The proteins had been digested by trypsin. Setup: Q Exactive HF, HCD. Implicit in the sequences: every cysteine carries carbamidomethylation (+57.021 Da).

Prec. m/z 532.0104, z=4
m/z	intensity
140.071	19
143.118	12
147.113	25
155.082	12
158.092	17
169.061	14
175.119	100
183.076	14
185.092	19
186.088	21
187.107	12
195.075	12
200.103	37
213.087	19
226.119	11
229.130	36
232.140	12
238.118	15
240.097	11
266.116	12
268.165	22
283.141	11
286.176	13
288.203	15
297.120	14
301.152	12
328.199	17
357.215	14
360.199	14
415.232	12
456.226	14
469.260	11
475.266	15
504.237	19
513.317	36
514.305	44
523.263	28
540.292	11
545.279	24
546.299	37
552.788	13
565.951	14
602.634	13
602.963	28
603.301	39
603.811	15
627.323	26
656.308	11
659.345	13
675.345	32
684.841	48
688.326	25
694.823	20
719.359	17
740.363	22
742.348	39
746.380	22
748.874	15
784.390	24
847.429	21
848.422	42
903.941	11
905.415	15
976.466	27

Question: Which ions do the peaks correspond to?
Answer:
ion	m/z
y12(2+)	684.841
y16(2+)	848.422
y5	546.299
internal-GAA	200.103
y4-18(2+)	229.130
y6	675.345
y14(3+)	523.263
y9	976.466
y1	147.113
y14(2+)	784.390
y7	746.380
y13-17(2+)	740.363
y8	847.429
b2-18	213.087
y13(2+)	748.874
y4	475.266
y16(3+)	565.951
y10(2+)	552.788
internal-TAQ	301.152
internal-TAQ-18	283.141
y17-17(2+)	903.941

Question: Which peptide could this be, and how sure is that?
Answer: ETAQGAAQYTKETAEAGRDK
Estimated confidence: 0.99

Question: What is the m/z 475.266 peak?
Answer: m/z 475.266, ion y4, the last 4 residues (GRDK), charge 1+.